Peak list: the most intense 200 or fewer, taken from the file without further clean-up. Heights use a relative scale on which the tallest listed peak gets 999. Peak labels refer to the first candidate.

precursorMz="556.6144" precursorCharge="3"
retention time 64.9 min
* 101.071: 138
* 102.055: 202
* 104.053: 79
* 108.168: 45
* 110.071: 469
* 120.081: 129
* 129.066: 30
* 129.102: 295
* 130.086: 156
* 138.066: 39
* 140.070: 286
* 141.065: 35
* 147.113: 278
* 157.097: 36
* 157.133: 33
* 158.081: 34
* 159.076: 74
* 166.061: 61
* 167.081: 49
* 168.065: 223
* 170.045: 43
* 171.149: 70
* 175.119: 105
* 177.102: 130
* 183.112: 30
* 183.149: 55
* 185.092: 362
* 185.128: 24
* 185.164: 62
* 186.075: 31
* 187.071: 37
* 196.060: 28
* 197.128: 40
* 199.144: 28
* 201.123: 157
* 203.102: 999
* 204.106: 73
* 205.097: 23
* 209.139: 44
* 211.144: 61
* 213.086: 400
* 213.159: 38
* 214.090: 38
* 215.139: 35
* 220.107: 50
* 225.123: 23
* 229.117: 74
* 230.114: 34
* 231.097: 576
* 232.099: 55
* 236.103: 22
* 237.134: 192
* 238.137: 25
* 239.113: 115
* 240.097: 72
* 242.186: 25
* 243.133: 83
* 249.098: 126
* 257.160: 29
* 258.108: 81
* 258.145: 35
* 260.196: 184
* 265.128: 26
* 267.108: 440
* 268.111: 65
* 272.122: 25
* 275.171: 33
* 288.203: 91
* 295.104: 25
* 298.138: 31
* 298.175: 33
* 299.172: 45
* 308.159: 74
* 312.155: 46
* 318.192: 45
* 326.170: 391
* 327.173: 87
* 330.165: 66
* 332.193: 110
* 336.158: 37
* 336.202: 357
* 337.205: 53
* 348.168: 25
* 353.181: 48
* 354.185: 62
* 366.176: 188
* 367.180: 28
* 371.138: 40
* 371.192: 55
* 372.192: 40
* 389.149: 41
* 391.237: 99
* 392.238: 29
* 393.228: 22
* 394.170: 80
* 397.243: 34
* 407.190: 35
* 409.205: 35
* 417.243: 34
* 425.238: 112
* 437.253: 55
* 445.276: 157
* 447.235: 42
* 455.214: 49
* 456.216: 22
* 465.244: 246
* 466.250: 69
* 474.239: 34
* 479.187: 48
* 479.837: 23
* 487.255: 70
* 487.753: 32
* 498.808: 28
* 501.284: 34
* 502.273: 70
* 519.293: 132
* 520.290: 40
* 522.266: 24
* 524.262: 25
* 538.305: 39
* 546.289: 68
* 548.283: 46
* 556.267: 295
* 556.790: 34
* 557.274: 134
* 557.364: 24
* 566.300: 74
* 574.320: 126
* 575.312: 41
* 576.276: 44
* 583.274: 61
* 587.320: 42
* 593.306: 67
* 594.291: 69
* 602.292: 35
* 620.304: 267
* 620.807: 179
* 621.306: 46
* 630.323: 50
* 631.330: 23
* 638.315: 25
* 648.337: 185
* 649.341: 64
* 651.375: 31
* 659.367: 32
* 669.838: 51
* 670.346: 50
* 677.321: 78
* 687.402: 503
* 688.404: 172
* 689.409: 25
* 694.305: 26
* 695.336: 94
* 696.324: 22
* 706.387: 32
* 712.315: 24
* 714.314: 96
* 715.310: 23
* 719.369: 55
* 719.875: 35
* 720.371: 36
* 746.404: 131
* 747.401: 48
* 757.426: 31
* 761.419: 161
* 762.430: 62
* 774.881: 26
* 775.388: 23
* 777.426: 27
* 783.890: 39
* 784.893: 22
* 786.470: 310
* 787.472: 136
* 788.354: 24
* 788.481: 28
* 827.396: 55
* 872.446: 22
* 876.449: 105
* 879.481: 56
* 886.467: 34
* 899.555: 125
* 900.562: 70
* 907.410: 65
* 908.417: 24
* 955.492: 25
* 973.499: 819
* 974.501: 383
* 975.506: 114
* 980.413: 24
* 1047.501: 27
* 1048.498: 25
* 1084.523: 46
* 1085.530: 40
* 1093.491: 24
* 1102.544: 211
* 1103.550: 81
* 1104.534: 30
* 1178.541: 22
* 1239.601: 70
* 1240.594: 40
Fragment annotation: y1+ +K 147.113, y2+ +L 260.196, y3+ +M 391.237, y4+ +Q 519.293, y5+ +E 648.337, y6+ +I 761.419, y7+ +D 876.449, y8+ +P 973.499, y8++ 487.255, y9+ +E 1102.544, y10+ +H 1239.601, y10++ 620.304, y11++ +V 669.838, y12++ +V 719.369, y13++ +E 783.890, b2+ +TE 231.097, b3+ +V 330.165, b6+ +VHE 695.336, b6++ 348.168, b8+ +PD 907.410, y1-H2O+ 129.102, y1-NH3+ 130.086, y2-H2O+ 242.186, y4-H2O+ 501.284, y4-NH3+ 502.273, y5-H2O+ 630.323, y8-H2O+ 955.492, y9-H2O+ 1084.523, y13-H2O++ 774.881, b2-H2O+ 213.086, b3-H2O+ 312.155, b5-H2O+ 548.283, b6-H2O+ 677.321, a2+ 203.102, internal-VV-CO 171.149, internal-VV 199.144, internal-EV-CO 201.123, internal-VH-CO 209.139, internal-IE-CO 215.139, internal-IE-H2O 225.123, internal-EV 229.117, internal-EQ-CO 230.114, internal-VH 237.134, internal-HE-CO 239.113, internal-EQ-H2O 240.097, internal-IE 243.133, internal-HE-H2O 249.098, internal-EQ 258.108, internal-HE 267.108, internal-VVH 336.202, internal-IEQ-H2O 353.181, internal-VHE 366.176, internal-EQM-H2O 371.138, internal-IEQ 371.192, internal-EQM 389.149, internal-EPDI 455.214, internal-EVVH 465.244, internal-HEPD 479.187, internal-PDIEQ 583.274, internal-PDIEQM 714.314, imm. Q 101.071, imm. E 102.055, imm. M 104.053, imm. H 110.071, a2+ 13C 204.106, b2-H2O+ 13C 214.090, b2+ 13C 232.099, internal-VH 13C 238.137, internal-HE 13C 268.111, internal-VVH 13C 337.205, internal-VHE 13C 367.180, y3+ 13C 392.238, internal-EPDI 13C 456.216, internal-EVVH 13C 466.250, y8++ 13C 487.753, y10++ 13C 620.807, y10++ 13C2 621.306, y5-H2O+ 13C 631.330, y5+ 13C 649.341, y11++ 13C 670.346, y12++ 13C 719.875, y12++ 13C2 720.371, y6+ 13C 762.430, y13-H2O++ 13C 775.388, b8+ 13C 908.417, y8+ 13C 974.501, y8+ 13C2 975.506, y9-H2O+ 13C 1085.530, y9+ 13C 1103.550, y10+ 13C 1240.594
Assignment: TEVVHEPDIEQMLK [99%]
Formula: C72H118N18O25S
Calculated monoisotopic mass: 1666.8236 Da
Bonds covered: 13 of 13
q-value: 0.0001
Protein: Stonin-1 (STON1, Q9Y6Q2)
Position in protein: 364-377
Organism: Homo sapiens
Residues whose order the peaks leave open: none
Probable co-eluting peptide: DPLVIELGQK/2 at m/z 556.32, with y2+ 275.171, b3+ 326.170, y3+ 332.193, b4+ 425.238, y4+ 445.276, y5+ 574.320, y6+ 687.402, y7+ 786.470, y8+ 899.555

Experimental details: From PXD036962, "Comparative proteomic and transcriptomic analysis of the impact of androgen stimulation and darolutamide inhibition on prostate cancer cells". Sample origin: Homo sapiens. Sample conditions: strain: VCaP; material: prostate cancer cell line. Protease used: trypsin. The peptide ions were fragmented by HCD; the mass spectrometer was Q Exactive Plus.